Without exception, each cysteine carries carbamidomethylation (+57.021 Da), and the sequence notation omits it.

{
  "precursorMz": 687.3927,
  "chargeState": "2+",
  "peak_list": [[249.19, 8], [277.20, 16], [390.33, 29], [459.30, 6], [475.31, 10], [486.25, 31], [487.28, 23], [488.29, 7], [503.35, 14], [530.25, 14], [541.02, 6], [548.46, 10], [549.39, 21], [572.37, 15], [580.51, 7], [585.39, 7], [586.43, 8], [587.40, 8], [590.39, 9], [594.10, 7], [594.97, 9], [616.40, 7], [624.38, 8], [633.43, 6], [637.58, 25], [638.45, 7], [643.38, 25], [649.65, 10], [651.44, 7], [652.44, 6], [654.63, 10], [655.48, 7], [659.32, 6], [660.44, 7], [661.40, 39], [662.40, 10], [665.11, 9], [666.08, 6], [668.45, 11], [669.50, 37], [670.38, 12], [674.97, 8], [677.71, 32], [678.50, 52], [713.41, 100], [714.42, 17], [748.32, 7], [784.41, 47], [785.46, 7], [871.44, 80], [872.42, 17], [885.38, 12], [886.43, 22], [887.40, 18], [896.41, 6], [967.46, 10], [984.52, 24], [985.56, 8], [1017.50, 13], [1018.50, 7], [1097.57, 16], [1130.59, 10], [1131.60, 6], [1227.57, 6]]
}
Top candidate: IYLLSAPNQNLK
Match probability: 99%
Close rivals: none close
Modifications: none; Elemental formula: C63H104N16O18; Calculated mass: 1372.7715 Da; Explained intensity: 54%; Bonds covered: 7 of 11; Neutral mass: 1372.771 Da; Stretches of unproven order: I1-Y2, N8-L11
Peaks accounted for: 249.19: a2 | 277.20: b2 | 390.33: b3 | 475.31: a4 | 503.35: b4 | 549.39: y10^2 | 572.37: b5-18 | 590.39: b5 | 616.40: y5 | 633.43: a6 | 643.38: b6-18 | 661.40: b6 | 662.40: b6 iso1 | 678.50: prec-18^2 | 713.41: y6 | 714.42: y6 iso1 | 784.41: y7 | 785.46: y7 iso1 | 871.44: y8 | 984.52: y9 | 985.56: y9 iso1 | 1097.57: y10 or b10-17 | 1227.57: b11

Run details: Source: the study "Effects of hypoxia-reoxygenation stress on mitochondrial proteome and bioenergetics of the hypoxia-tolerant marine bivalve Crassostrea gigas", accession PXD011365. Source organism: Magallana gigas. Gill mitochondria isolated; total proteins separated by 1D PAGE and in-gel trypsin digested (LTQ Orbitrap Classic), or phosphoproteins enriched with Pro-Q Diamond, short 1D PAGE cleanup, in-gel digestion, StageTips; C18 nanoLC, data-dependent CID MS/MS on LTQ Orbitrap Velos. The sample: material: gill mitochondria; extract: phosphoprotein-enriched mitochondrial proteins. Digestion enzyme: trypsin. The fragment scans are low resolution (about ±0.5 m/z).